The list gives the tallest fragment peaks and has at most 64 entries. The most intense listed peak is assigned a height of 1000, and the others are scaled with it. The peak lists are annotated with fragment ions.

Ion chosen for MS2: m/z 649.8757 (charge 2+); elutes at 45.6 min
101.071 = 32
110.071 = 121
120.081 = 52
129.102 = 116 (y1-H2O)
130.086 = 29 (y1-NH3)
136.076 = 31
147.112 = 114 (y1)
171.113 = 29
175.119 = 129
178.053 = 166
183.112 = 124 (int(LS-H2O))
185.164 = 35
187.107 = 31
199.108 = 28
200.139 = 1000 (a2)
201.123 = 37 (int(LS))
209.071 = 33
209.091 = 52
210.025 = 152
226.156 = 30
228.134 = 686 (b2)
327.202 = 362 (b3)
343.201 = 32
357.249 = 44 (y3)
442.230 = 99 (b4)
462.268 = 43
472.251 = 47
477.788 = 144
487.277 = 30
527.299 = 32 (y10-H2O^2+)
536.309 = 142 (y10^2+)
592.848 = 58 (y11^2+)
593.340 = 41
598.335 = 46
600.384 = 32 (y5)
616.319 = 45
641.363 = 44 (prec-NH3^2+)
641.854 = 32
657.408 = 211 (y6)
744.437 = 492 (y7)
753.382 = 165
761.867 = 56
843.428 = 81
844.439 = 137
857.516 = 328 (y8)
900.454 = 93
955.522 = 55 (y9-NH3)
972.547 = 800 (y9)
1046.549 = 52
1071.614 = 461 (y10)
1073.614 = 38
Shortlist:
* NLVDLSGSRPLK - 99%
Elemental formula: C56H99N17O18
Cleavages seen: 9 of 11
Organism: Amycolatopsis mediterranei
Precursor neutral mass: 1297.737 Da

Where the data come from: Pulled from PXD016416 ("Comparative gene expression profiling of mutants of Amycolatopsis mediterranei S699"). This one is from Amycolatopsis mediterranei S699. Sample details: material: cells. Proteins were digested with trypsin. The experiment used Q Exactive as its mass spectrometer.